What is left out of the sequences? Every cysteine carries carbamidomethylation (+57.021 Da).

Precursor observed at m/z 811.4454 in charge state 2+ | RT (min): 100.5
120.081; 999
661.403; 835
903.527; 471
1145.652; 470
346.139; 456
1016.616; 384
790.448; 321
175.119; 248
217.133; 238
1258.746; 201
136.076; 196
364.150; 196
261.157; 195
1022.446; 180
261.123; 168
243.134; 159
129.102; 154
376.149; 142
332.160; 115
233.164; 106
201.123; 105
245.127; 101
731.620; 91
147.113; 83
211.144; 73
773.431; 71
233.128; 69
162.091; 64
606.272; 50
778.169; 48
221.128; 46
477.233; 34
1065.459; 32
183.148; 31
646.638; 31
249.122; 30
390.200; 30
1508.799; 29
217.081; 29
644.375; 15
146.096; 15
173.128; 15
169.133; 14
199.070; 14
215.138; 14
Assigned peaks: 175.119 [y1 +R], 661.403 [y5], 790.448 [y6 +E], 903.527 [y7 +L], 1016.616 [y8 +L], 1145.652 [y9 +E], 1258.746 [y10 +L], 217.081 [b2 +DT], 364.150 [b3 +F], 477.233 [b4 +L], 606.272 [b5 +E], 644.375 [y5-NH3], 773.431 [y6-NH3], 199.070 [b2-H2O], 346.139 [b3-H2O], 215.138 [internal LE-CO], 221.128 [internal TF-CO], 233.128 [internal PY-CO], 243.134 [internal LE], 249.122 [internal TF], 261.123 [internal PY], 390.200 [internal FLE], 120.081 [imm(F)], 136.076 [imm(Y)]
Candidate: DTFLELLEPYILR
Estimated confidence: very high
Modified residues: none
Molecular formula: C77H120N16O22
Theoretical neutral mass: 1620.8763 Da
Error: -0.0 ppm
Bonds covered: 8 of 12
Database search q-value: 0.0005
Precursor neutral mass: 1620.876 Da
Order not fixed by the main ion series: D1-T2, P9-L12

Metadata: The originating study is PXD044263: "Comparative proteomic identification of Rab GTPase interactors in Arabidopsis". Derived from Arabidopsis thaliana. Sample conditions: strain: Col-0; material: roots; treatment: naphthyl acetic acid; dose: 5 µM; time: 3 days after treatment (17 days growth); medium: 0.3x Murashige and Skoog, 1% sucrose, liquid; extract: anti-GFP co-immunoprecipitation of crosslinked microsomes. The digesting enzyme was trypsin. Run on Q Exactive.